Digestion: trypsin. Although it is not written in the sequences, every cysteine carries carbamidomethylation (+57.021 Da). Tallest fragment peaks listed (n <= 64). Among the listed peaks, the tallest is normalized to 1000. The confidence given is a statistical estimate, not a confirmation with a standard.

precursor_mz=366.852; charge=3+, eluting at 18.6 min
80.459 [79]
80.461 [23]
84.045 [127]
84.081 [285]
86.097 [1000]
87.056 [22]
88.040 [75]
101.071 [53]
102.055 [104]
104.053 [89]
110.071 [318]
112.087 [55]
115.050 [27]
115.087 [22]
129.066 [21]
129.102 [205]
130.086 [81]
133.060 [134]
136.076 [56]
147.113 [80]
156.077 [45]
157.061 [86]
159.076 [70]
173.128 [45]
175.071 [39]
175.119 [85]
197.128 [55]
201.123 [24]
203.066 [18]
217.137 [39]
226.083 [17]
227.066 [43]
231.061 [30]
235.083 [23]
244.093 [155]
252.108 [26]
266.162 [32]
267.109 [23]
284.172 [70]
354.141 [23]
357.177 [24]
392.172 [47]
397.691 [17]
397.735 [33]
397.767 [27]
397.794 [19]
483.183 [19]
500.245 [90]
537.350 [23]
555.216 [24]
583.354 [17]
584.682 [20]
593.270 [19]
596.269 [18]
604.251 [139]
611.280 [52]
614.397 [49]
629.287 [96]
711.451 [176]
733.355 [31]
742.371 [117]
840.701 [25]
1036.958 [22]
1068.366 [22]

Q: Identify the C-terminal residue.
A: Lysine, symbol K.

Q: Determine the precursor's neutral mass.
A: 1097.534 Da, which is the difference m/z − 1.00728 multiplied by 3.

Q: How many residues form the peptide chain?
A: 9 amino acid residues.

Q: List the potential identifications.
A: IDQLESEHK
Certainty: 99%

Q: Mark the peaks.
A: [(84.045, "imm(E-H2O)"), (84.081, "imm(K-NH3)"), (86.097, "imm(L/I)"), (88.040, "imm(D)"), (101.071, "imm(Q)"), (102.055, "imm(E)"), (110.071, "imm(H)"), (129.102, "y1-H2O"), (130.086, "y1-NH3"), (147.113, "y1"), (201.123, "a2"), (266.162, "y2-H2O"), (284.172, "y2"), (354.141, "internal SEH"), (357.177, "b3"), (483.183, "internal ESEH"), (500.245, "y4"), (611.280, "y5-H2O"), (629.287, "y5"), (742.371, "y6")]

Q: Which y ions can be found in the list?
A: y1, y2, y4, y5 and y6.

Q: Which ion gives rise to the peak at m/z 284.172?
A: m/z 284.172 is assigned as y2, that is, the last 2 residues (HK), charge 1+.

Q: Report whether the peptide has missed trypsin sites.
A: Count: 0.